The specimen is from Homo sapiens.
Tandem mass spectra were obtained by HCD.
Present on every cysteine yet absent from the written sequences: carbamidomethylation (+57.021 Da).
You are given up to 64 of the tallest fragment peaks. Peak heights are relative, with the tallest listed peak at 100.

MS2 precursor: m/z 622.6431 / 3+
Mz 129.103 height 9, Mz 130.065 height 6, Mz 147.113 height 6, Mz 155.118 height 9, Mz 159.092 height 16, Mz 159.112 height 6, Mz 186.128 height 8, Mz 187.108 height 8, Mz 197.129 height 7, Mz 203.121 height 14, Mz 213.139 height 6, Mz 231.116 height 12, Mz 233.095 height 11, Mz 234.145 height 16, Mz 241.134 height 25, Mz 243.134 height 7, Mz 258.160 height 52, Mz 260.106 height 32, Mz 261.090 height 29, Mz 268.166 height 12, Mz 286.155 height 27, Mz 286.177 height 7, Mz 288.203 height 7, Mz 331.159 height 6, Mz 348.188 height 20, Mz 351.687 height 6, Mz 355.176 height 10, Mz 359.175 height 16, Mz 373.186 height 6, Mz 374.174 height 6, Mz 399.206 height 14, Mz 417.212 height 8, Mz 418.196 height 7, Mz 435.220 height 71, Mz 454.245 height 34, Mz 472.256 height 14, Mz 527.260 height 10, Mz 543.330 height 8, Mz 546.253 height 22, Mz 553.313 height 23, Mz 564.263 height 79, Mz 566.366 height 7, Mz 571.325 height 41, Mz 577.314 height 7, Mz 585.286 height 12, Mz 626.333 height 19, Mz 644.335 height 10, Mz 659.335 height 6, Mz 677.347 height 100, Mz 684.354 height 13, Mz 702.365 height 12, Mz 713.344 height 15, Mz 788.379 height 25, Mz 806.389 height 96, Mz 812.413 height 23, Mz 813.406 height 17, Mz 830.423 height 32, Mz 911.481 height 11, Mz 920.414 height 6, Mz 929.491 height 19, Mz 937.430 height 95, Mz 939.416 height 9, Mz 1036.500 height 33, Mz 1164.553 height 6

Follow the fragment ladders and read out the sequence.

Converting the precursor at m/z 622.6431 (3+) to neutral mass gives 1864.907 Da.

Reading from the C-terminal end, the y series starts at water plus a proton (19.018):
y1 147.113: +128.095 = K
y2 234.145: +87.032 = S
y3 348.188: +114.043 = N
y4 435.220: +87.032 = S
y5 564.263: +129.043 = E
y6 677.347: +113.084 = L/I
y7 806.389: +129.042 = E
y8 937.430: +131.041 = M
y9 1036.500: +99.070 = V
y10 1164.553: +128.053 = Q
Taking the last y ion from MH+ leaves 701.36 = residues left unassigned

b series from the N-terminal end, starting value H+ (1.007):
b2 286.155: +285.148 = a mass that would fit E + R, or V + W
b3 373.186: +87.031 = S
b4 472.256: +99.070 = V
b5 571.325: +99.069 = V
b6 702.365: +131.040 = M
b7 830.423: +128.058 = Q
b8 929.491: +99.068 = V

So far the sequence reads <285.148>SVVMQVMELESNSK, with masses in place of the unread parts. Each L may be isoleucine.

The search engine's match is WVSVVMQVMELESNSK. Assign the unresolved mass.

Gap 285.148 -> WV (285.148)
The peptide's calculated mass is 1864.906 Da.

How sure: 0.98
Fragment matches:
129.103  y1-H2O
147.113  y1
159.092  imm(W)
159.112  internal VS-CO
187.108  internal VS
203.121  internal VM-CO
231.116  internal VM
233.095  internal ME-CO
234.145  y2
243.134  internal EL
258.160  a2
260.106  internal MQ
261.090  internal ME
268.166  internal VSV-H2O
286.155  b2
286.177  internal VSV
331.159  y3-NH3
348.188  y3
355.176  b3-H2O
359.175  internal VMQ
373.186  b3
374.174  internal MEL
417.212  y4-H2O
418.196  y4-NH3
435.220  y4
454.245  b4-H2O
472.256  b4
543.330  a5
546.253  y5-H2O
553.313  b5-H2O
564.263  y5
571.325  b5
659.335  y6-H2O
677.347  y6
684.354  b6-H2O
702.365  b6
788.379  y7-H2O
806.389  y7
812.413  b7-H2O
830.423  b7
911.481  b8-H2O
929.491  b8
937.430  y8
1036.500  y9
1164.553  y10